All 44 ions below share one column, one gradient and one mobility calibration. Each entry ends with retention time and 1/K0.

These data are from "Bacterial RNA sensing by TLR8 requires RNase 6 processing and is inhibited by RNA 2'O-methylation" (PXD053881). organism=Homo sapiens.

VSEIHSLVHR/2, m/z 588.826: 12.7 min, 1/K0 0.911
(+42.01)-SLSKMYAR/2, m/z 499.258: 11.3 min, 1/K0 0.818
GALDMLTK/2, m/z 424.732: 45.7 min, 1/K0 0.758
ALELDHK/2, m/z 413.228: 12.3 min, 1/K0 0.758
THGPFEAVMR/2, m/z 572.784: 30.6 min, 1/K0 0.890
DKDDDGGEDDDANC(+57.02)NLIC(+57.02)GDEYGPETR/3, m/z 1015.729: 47.9 min, 1/K0 0.973
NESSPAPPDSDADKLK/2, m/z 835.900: 16.8 min, 1/K0 1.071
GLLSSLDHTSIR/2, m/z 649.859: 50.6 min, 1/K0 0.980
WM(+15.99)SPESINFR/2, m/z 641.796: 53.0 min, 1/K0 0.919
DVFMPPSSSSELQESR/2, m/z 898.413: 54.6 min, 1/K0 1.079
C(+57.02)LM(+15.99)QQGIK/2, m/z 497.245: 19.3 min, 1/K0 0.832
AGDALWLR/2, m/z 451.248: 46.2 min, 1/K0 0.806
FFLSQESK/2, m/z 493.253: 34.7 min, 1/K0 0.834
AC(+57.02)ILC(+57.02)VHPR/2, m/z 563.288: 23.0 min, 1/K0 0.911
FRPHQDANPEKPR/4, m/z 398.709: 6.2 min, 1/K0 0.745
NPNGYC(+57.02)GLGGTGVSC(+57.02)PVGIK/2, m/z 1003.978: 53.5 min, 1/K0 1.144
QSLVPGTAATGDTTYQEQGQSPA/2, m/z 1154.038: 52.9 min, 1/K0 1.201
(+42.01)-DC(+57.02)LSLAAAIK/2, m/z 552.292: 48.4 min, 1/K0 0.886
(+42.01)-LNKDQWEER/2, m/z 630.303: 20.3 min, 1/K0 0.937
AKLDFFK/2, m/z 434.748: 35.4 min, 1/K0 0.784
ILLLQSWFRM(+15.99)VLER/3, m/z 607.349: 50.2 min, 1/K0 0.893
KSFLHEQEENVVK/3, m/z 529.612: 18.3 min, 1/K0 0.866
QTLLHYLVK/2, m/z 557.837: 49.6 min, 1/K0 0.885
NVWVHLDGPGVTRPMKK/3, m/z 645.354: 37.7 min, 1/K0 0.875
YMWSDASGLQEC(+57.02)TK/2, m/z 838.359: 53.4 min, 1/K0 1.053
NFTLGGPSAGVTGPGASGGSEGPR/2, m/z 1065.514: 50.9 min, 1/K0 1.164
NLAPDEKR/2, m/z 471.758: 5.9 min, 1/K0 0.822
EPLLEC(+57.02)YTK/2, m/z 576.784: 39.5 min, 1/K0 0.880
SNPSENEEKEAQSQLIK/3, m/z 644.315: 26.8 min, 1/K0 0.839
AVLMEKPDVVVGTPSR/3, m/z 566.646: 45.5 min, 1/K0 0.832
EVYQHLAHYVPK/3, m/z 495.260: 30.8 min, 1/K0 0.803
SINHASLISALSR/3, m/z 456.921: 44.8 min, 1/K0 0.735
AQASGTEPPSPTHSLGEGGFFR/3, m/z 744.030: 51.9 min, 1/K0 0.899
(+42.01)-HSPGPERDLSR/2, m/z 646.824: 13.0 min, 1/K0 0.942
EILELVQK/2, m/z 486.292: 44.2 min, 1/K0 0.821
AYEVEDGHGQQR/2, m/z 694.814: 7.1 min, 1/K0 0.965
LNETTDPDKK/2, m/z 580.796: 4.3 min, 1/K0 0.899
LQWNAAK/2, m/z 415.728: 34.6 min, 1/K0 0.756
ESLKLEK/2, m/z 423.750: 9.0 min, 1/K0 0.797
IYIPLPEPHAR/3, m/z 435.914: 54.2 min, 1/K0 0.782
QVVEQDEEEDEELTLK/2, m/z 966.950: 44.7 min, 1/K0 1.144
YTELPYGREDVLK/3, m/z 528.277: 44.8 min, 1/K0 0.826
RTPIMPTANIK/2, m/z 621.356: 26.0 min, 1/K0 0.944
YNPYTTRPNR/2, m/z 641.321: 9.5 min, 1/K0 0.927